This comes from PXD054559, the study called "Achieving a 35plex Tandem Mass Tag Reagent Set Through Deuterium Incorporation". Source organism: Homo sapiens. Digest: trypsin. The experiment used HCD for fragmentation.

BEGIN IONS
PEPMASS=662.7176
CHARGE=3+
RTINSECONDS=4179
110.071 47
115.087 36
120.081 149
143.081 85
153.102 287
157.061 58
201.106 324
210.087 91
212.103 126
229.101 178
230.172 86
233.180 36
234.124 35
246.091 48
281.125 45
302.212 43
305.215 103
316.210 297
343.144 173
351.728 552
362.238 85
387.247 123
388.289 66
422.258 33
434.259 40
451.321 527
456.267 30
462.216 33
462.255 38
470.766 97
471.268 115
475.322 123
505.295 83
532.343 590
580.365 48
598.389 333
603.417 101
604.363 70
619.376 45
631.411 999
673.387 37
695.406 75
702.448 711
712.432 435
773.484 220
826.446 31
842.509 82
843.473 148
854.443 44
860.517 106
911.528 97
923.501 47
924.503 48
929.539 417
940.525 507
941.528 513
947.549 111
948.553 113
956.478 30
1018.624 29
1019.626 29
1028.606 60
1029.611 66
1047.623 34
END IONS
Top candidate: [TMTpro]-GIGVAASSVPMNFK[TMTpro], 99%
Chemical formula: C77[13C]14H150N18[15N]4O24S | Calculated monoisotopic mass: 1985.1265 Da | Bonds covered: 13 of 13 | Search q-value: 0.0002 | Source protein: Tuftelin-interacting protein 11 (TFIP11, Q9UBB9) | Residues: 761-774 | Neutral mass: 1985.131 Da | Order not fixed by the main ion series: none
Ion assignments:
- 631.411: b4
- 702.448: b5
- 532.343: b3
- 451.321: y1
- 941.528: y5+i
- 940.525: y5
- 712.432: y3
- 929.539: b8-H2O
- 598.389: y2
- 201.106: internal-PM-CO
- 773.484: b6
- 229.101: internal-PM
- 343.144: internal-PMN
- 120.081: imm F
- 843.473: y4
- 475.322: b2
- 471.268: y5^2+i
- 948.553: b8+i
- 947.549: b8
- 860.517: b7
- 305.215: tag ion
- 603.417: a4
- 470.766: y5^2
- 362.238: b1
- 143.081: internal-AA
- 842.509: b7-H2O
- 695.406: y3-NH3
- 1029.611: b9-H2O+i
- 1028.606: b9-H2O
- 246.091: internal-MN
- 924.503: y5-NH3+i
- 923.501: y5-NH3
- 462.255: y5-NH3^2
- 115.087: internal-AA-CO
- 826.446: y4-NH3